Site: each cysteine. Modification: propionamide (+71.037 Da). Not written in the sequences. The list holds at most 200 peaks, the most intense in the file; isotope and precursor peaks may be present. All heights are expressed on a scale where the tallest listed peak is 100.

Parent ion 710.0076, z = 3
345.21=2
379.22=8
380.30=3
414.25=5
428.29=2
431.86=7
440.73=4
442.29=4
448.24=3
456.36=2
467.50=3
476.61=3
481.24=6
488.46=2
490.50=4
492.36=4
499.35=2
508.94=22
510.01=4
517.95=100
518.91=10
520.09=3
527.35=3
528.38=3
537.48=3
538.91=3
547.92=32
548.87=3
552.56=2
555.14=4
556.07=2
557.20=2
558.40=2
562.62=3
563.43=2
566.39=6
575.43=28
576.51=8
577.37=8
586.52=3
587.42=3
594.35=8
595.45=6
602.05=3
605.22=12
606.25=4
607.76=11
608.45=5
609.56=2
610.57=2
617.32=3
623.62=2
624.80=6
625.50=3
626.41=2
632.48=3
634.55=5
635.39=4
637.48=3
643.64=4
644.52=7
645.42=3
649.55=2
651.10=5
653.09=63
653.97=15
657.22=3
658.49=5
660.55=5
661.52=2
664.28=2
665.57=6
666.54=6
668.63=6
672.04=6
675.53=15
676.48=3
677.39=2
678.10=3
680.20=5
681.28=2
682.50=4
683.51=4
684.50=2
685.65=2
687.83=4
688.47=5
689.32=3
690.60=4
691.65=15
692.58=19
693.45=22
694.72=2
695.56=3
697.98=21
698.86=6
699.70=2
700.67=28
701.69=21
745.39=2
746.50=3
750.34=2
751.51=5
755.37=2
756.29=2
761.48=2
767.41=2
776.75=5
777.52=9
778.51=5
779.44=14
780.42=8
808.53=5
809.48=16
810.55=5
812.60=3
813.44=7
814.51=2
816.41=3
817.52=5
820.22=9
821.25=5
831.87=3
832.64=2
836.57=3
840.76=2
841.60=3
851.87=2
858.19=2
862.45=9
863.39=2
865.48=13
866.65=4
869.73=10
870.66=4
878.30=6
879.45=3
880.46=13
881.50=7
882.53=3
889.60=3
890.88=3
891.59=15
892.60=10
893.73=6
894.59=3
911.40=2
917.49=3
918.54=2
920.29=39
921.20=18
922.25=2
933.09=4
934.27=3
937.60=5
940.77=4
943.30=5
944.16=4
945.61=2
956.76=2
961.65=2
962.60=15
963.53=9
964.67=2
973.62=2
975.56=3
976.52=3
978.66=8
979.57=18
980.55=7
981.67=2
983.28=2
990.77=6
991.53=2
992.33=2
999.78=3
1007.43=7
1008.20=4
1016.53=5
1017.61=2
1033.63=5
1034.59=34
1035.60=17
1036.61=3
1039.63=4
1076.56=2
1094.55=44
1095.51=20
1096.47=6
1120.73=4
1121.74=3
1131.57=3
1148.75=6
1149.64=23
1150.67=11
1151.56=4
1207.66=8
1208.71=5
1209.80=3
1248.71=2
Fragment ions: 517.95 y(9)^2+ | 1094.55 b(10) | 1034.59 y(9) | 547.92 b(10)^2+ | 575.43 y(10)^2+ | 1149.64 y(10) | 508.94 y(9)-18^2+ | 1095.51 b(10) isotope | 979.57 b(9) | 1035.60 y(9) isotope | 809.48 y(7) | 891.59 b(16)^2+ | 675.53 y(12)^2+ | 779.44 b(7) | 880.46 b(8) | 1150.67 y(10) isotope | 862.45 b(8)-18 | 780.42 b(7) isotope | 881.50 b(8) isotope | 980.55 b(9) isotope | 810.55 y(7) isotope | 1248.71 y(11) | 863.39 b(8)-18 isotope | 345.21 b(3)
Candidates:
1. TDKYGDVTVDPQTMETSIK, 99%
Elemental formula: C90H146N22O35S; Monoisotopic mass: 2127.0042 Da; Explained intensity: 33%; Cleavages seen: 7 of 18; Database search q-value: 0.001

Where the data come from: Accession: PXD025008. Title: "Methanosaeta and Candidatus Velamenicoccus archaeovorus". Sample details: run type: fraction series; organism: Methanosaeta and Candidatus Velamenicoccus archaeovorus (enrichment culture); material: cells; medium: methanogenic medium with limonene as carbon source; extract: 10 000 S pellet (10kS cells); fraction: gel slice 02. Proteins were cut into peptides with trypsin. Peptides were fragmented with CID and the spectra were recorded on LTQ Orbitrap Velos. Low-resolution MS/MS; allow 0.5 m/z on fragment masses.